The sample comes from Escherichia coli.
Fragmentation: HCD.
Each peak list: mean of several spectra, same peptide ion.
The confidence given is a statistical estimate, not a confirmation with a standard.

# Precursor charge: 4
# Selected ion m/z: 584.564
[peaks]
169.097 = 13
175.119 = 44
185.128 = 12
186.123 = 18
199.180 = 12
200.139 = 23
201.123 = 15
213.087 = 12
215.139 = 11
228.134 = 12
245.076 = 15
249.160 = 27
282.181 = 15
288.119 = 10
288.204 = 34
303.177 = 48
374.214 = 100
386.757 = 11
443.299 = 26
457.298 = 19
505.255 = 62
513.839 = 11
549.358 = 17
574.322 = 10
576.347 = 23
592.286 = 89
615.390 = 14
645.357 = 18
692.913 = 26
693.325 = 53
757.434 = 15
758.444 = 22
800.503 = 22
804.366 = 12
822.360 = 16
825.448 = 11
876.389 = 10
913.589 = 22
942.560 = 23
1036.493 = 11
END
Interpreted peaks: 175.119 is y1, 303.177 is y3, 374.214 is y4, 505.255 is y5, 592.286 is y6, 800.503 is b6, 913.589 is b7, 457.298 is b7²⁺, 513.839 is b8²⁺, 549.358 is b9²⁺, 692.913 is b12²⁺, 757.434 is b13²⁺, 804.366 is y8-H2O, 282.181 is b2-NH3, 185.128 is internal LA, 245.076 is internal DE, 288.119 is internal TAD
Leading candidate: LK(+57.02)KPLYILATADEETSMAGAR (prob. 40%); else LKK(+57.02)PLYILATADEETSMAGAR (prob. 35%); else (+57.02)-LKKPLYILATADEETSMAGAR (prob. 25%)
Positional isomers that this scan does not fully resolve.
From protein: Acetylornithine deacetylase (argE, P23908) | Location: 132-152